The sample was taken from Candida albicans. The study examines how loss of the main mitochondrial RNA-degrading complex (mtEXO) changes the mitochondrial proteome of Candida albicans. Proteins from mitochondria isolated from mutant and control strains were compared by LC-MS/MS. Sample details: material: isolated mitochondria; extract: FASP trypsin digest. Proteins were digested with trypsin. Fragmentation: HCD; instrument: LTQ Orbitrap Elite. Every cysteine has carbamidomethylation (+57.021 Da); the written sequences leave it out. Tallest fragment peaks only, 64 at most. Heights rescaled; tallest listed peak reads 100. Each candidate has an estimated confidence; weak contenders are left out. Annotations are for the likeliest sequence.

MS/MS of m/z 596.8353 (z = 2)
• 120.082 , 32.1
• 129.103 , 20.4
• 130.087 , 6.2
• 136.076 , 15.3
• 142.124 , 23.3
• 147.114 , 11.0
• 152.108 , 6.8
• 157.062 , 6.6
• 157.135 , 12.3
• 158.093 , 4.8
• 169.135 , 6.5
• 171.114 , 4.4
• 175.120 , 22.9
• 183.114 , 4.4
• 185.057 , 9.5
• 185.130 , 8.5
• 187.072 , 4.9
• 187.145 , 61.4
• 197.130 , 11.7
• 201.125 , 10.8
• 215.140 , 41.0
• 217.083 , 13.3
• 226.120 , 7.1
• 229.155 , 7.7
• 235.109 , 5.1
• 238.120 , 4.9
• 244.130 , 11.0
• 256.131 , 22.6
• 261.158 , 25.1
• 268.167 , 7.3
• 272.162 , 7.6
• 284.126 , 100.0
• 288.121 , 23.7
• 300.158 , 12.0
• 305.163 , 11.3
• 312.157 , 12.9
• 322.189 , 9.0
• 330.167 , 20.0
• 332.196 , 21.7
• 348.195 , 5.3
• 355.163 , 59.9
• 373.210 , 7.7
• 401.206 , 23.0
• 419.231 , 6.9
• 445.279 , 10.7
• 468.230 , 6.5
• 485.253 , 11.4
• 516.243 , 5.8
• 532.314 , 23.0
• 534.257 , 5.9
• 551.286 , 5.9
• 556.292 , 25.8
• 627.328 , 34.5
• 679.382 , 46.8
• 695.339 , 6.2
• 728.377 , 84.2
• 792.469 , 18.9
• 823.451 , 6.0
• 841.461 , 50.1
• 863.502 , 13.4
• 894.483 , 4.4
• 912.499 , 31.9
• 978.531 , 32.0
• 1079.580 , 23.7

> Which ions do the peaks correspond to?
187.15 (a2), 679.38 (y6), 215.14 (b2), 120.08 (immonium F), 978.53 (y9), 261.16 (y2), 1079.58 (y10), 288.12 (int. TDA), 532.31 (y5), 401.21 (b4), 332.20 (y3), 129.10 (y1-H2O), 330.17 (b3), 792.47 (y7), 863.50 (y8), 312.16 (b3-H2O), 300.16 (int. DAI), 197.13 (b2-H2O), 244.13 (y2-NH3), 147.11 (y1), 445.28 (y4), 373.21 (a4), 272.16 (int. SLA), 419.23 (int. AIFS), 130.09 (y1-NH3), 348.20 (int. IFS)

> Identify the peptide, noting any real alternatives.
ITDAIFSLANK (confidence 99%)

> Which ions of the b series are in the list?
b2, b3 and b4.

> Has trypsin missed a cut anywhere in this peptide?
There are none.